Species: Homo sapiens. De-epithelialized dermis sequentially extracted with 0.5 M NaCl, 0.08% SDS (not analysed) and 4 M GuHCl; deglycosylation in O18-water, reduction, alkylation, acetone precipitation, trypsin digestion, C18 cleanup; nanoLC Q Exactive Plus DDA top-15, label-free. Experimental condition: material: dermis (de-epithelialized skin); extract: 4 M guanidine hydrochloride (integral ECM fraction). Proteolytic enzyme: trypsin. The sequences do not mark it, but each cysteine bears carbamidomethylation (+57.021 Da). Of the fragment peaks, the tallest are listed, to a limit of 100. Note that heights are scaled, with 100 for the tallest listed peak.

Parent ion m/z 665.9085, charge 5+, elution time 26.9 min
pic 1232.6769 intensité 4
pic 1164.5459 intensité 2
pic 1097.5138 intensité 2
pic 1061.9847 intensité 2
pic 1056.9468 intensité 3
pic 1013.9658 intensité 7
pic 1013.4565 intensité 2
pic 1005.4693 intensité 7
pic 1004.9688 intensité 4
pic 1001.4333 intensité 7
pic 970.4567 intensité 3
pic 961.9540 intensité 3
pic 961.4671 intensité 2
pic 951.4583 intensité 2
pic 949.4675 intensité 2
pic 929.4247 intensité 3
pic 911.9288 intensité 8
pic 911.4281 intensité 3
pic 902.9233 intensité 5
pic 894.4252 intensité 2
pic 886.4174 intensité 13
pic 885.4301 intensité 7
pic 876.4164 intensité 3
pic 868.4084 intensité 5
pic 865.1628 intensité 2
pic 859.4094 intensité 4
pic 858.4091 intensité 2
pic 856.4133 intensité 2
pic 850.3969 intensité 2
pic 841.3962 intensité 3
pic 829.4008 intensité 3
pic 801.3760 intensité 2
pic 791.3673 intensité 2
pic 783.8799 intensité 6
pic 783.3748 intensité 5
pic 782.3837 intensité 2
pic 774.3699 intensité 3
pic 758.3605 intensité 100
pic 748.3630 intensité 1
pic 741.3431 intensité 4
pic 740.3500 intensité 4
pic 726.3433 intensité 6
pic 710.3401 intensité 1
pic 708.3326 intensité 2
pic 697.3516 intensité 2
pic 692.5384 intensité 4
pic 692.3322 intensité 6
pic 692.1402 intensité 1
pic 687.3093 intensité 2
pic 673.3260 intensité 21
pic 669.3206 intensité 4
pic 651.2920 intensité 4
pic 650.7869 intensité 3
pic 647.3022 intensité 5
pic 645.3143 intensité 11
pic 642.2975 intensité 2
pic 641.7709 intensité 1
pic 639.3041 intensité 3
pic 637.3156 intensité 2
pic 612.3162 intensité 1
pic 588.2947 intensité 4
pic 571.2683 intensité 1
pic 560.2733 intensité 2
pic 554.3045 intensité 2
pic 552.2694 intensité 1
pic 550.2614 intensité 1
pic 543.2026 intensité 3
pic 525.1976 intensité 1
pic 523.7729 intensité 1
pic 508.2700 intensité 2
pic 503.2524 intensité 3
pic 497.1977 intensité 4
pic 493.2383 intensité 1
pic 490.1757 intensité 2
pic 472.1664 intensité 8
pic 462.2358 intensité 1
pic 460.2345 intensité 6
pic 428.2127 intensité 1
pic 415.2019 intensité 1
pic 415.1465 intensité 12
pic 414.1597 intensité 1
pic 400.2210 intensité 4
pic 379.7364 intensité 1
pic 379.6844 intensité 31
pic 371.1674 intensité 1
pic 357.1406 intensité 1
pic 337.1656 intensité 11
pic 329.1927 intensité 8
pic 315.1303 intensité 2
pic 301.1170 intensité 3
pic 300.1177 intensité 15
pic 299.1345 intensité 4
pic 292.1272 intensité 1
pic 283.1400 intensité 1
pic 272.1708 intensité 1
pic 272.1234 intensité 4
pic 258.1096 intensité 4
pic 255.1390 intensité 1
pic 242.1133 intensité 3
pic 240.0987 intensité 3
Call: GFSGLDGAKGDAGPAGPKGEP(+15.99)GSP(+15.99)GENGAP(+15.99)GQMGPR 0.35
Fragment ions: 272.1708 = y2 +PR | 329.1927 = y3 +G | 460.2345 = y4 +M | 588.2947 = y5 +Q | 645.3143 = y6 +G | 758.3605 = y7 +P(+15.99) | 379.6844 = y7 2+ | 829.4008 = y8 +A | 415.2019 = y8 2+ | 886.4174 = y9 +G | 774.3699 = y25 3+ | 292.1272 = b3 +GFS | 462.2358 = b5 +GL | 1005.4693 = b11 | 885.4301 = b20 2+ | 970.4567 = b22 2+ +P(+15.99)G | 647.3022 = b22 3+ | 1013.9658 = b23 2+ +S | 894.4252 = b30 3+ | 571.2683 = y5-NH3 | 741.3431 = y7-NH3 | 371.1674 = y7-NH3 2+ | 641.7709 = y13-NH3 2+ | 687.3093 = b8-H2O | 642.2975 = b15-H2O 2+ | 783.3748 = b18-H2O 2+ | 783.8799 = b18-NH3 2+ | 876.4164 = b20-H2O 2+ | 961.4671 = b22-H2O 2+ | 961.9540 = b22-NH3 2+ | 1004.9688 = b23-H2O 2+ | 1061.9847 = b24-NH3 2+ | 240.0987 = internal-P(+15.99)GS-H2O | 242.1133 = internal-GAP(+15.99) | 258.1096 = internal-P(+15.99)GS | 283.1400 = internal-GPAG | 299.1345 = internal-P(+15.99)GQ | 300.1177 = internal-GEP(+15.99) | 301.1170 = internal-GEN | 315.1303 = internal-GSP(+15.99)G | 357.1406 = internal-GEP(+15.99)G | 414.1597 = internal-P(+15.99)GEN | 428.2127 = internal-KGEP(+15.99)